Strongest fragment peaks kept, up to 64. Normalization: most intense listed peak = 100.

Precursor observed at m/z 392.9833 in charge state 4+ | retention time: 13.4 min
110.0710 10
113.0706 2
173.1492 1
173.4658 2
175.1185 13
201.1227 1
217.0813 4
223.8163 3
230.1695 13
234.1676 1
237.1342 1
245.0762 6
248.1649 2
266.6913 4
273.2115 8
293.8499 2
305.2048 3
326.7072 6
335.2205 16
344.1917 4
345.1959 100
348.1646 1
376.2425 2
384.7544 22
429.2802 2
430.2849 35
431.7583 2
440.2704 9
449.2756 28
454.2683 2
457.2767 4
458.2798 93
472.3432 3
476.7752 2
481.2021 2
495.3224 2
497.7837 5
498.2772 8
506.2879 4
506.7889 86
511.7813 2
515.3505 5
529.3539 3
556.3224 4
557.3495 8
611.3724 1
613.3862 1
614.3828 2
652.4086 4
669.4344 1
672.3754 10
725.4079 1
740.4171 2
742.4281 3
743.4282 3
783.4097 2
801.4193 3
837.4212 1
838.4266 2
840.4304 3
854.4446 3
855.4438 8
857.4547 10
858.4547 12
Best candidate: [+229.1629]-DLVDEVHK[+229.1629]R (0.99)
PTMs: a TMT 6/10/11-plex tag on the N-terminus and a TMT 6/10/11-plex tag on K8
Theoretical neutral mass: 1567.9088 Da
Precursor mass error: -3.0 ppm
Share of listed intensity explained: 84%
Protein: alpha-amylase (CTHT_0020660, G0S3D9)
Position in protein: 122-130
Organism: Chaetomium thermophilum
Observed mass: 1567.904 Da
Order taken from the database: none
Identified fragments:
- H immonium, 110.0710
- y1, 175.1185
- internal DE-CO, 217.0813
- y3^3, 223.8163
- intact tag, 230.1695
- internal VH, 237.1342
- internal DE, 245.0762
- y2^2, 266.6913
- y3-NH3^2, 326.7072
- y3^2, 335.2205
- b1, 345.1959
- y4-NH3^2, 376.2425
- y4^2, 384.7544
- a2, 430.2849
- b2-H2O, 440.2704
- y5^2, 449.2756
- b2, 458.2798
- internal DEVH, 481.2021
- internal HK[+229.1629], 495.3224
- y6-H2O^2, 497.7837
- y6-NH3^2, 498.2772
- y6^2, 506.7889
- y2-NH3, 515.3505
- a3, 529.3539
- y7^2, 556.3224
- b3, 557.3495
- y3-NH3, 652.4086
- y3, 669.4344
- b4, 672.3754
- b5-H2O, 783.4097
- b5, 801.4193

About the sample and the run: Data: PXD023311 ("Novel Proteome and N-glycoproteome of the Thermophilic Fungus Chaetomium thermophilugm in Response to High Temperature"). Biological source: Thermochaetoides thermophila. Recorded for this sample: strain: CGMCC 3.17990; material: mycelium; medium: CCM medium; time: 3 days growth; temperature: 30, 50 and 55 °C mixed in one TMT set; fraction: 12. The peptides come from proteins digested with trypsin. Data were collected with HCD fragmentation on Q Exactive Plus.